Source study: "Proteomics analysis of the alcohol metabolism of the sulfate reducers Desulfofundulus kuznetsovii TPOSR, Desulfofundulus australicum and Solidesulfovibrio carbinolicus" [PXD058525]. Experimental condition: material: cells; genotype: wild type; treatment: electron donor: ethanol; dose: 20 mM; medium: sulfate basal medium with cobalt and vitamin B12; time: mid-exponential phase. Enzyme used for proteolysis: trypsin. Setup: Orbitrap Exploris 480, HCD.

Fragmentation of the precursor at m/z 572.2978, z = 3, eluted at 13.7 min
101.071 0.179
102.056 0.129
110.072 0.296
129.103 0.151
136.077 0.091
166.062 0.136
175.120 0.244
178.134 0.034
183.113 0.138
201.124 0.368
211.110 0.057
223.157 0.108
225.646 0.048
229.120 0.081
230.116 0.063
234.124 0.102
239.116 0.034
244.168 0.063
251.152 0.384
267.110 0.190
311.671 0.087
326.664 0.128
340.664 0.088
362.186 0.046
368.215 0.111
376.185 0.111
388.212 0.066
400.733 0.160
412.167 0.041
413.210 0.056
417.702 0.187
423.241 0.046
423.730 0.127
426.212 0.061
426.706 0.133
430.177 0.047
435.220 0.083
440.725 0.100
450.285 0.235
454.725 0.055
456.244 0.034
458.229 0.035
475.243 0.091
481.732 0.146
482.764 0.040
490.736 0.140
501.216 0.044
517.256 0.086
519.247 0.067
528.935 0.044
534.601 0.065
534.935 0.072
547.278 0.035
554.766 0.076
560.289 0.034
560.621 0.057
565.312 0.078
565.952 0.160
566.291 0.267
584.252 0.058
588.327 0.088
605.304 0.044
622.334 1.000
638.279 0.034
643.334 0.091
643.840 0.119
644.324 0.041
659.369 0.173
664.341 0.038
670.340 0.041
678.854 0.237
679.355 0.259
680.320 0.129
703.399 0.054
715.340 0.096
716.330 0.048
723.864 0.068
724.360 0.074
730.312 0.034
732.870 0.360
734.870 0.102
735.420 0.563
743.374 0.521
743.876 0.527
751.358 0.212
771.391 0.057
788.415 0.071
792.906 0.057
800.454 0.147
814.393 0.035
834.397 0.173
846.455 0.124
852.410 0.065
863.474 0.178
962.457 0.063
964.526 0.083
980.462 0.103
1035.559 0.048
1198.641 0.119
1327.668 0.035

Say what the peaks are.
101.071 -> Q immonium, 102.056 -> E immonium, 110.072 -> H immonium, 136.077 -> Y immonium, 175.120 -> y1, 223.157 -> a2, 225.646 -> y3(2+), 230.116 -> int(TQ), 239.116 -> int(HE-CO), 251.152 -> b2, 267.110 -> int(HE), 311.671 -> y5(2+), 340.664 -> b5(2+), 368.215 -> y6(2+), 376.185 -> b6(2+), 388.212 -> b3, 412.167 -> int(HEY-H2O), 417.702 -> b7-H2O(2+), 423.241 -> y7-H2O(2+), 423.730 -> y7-NH3(2+), 426.706 -> b7(2+), 430.177 -> int(HEY), 450.285 -> y3, 481.732 -> b8-H2O(2+), 482.764 -> y8(2+), 490.736 -> b8(2+), 501.216 -> int(HEYA), 517.256 -> b4, 534.601 -> y13(3+), 534.935 -> y13(3+) isotope, 547.278 -> b9(2+), 565.312 -> y4, 566.291 -> parent-H2O(3+), 605.304 -> y5-NH3, 622.334 -> y5, 664.341 -> y11(2+), 680.320 -> b5, 723.864 -> y12-H2O(2+), 724.360 -> y12-NH3(2+), 732.870 -> y12(2+), 735.420 -> y6, 751.358 -> b6, 834.397 -> b7-H2O, 846.455 -> y7-NH3, 852.410 -> b7, 863.474 -> y7, 962.457 -> b8-H2O, 964.526 -> y8, 980.462 -> b8, 1035.559 -> y9, 1327.668 -> y11

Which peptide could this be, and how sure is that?
LHHEYATQLGDFKR [high, 99%]